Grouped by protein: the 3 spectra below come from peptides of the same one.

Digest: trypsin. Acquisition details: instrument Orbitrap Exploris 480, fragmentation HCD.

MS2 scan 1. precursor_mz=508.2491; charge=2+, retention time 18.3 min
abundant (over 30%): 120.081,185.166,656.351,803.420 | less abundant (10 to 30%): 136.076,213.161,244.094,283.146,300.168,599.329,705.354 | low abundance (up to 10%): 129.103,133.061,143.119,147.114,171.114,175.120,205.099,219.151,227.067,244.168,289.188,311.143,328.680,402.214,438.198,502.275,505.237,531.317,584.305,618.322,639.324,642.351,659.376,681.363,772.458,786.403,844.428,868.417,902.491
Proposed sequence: FYSLSNER (99%)
What each peak is:
120.081	immonium F
136.076	immonium Y
175.120	y1+
283.146	a2+
311.143	b2+
505.237	y4+
618.322	y5+
705.354	y6+
868.417	y7+

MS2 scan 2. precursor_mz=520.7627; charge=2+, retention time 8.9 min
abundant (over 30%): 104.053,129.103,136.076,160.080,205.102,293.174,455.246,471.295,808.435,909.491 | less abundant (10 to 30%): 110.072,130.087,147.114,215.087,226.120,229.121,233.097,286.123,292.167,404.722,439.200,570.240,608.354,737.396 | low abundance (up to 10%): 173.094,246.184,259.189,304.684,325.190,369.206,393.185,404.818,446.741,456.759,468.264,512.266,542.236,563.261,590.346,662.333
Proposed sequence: MTAEHPQVK (90%)
What each peak is:
104.053	immonium M
110.072	immonium H
129.103	y1-H2O+
130.087	y1-NH3+
147.114	y1+
173.094	internal-TA
205.102	a2+
215.087	b2-H2O+
226.120	internal-PQ
233.097	b2+
246.184	y2+
286.123	b3-H2O+
304.684	y5++
325.190	internal-PQV
369.206	y6++
404.722	y7++
439.200	b8-NH3++
446.741	y8-NH3++
455.246	y8++
471.295	y4+
570.240	b5+
608.354	y5+
737.396	y6+
808.435	y7+
909.491	y8+

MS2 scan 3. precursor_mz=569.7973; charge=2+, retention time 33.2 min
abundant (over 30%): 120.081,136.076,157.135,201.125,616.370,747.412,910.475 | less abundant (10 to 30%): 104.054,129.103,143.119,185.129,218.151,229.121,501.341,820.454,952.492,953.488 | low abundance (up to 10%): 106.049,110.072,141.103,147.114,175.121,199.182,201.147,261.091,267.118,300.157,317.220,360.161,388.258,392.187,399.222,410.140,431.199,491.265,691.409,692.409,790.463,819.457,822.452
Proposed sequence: DLYMDLAVAK (99%)
What each peak is:
104.054	immonium M
129.103	y1-H2O+
136.076	immonium Y
147.114	y1+
157.135	internal-LA-CO
185.129	internal-LA
201.125	a2+
218.151	y2+
229.121	b2+
300.157	internal-DLA
317.220	y3+
360.161	internal-MDL
388.258	y4+
392.187	b3+
410.140	internal-YMD
431.199	internal-MDLA
501.341	y5+
616.370	y6+
747.412	y7+
910.475	y8+

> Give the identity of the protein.
Polysaccharide biosynthesis protein (C3Y92_18940, A0A4P6HPH4, Solidesulfovibrio carbinolicus).

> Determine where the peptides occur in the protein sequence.
FYSLSNER (245-252), DLYMDLAVAK (301-310), MTAEHPQVK (313-321).

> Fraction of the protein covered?
4% coverage, from 27 of 729 residues.